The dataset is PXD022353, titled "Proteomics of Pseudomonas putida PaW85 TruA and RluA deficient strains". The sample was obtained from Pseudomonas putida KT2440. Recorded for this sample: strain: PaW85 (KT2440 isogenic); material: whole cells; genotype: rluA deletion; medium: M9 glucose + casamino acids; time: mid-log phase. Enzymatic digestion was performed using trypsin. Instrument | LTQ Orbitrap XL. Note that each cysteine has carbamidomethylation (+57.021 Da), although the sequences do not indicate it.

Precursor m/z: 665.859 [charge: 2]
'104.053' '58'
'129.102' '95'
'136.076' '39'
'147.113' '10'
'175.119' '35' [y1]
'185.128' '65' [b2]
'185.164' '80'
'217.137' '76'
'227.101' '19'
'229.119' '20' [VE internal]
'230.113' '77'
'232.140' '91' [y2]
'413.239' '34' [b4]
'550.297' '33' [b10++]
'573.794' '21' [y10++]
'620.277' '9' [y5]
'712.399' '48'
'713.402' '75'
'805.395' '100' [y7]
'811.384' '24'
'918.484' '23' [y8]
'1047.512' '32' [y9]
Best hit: LAVEIGKWSDGR
Confidence in the match: 50%
Could also be: LAVELGKWSDGR 50%
Leucine and isoleucine cannot be told apart here.
Precursor neutral mass: 1329.703 Da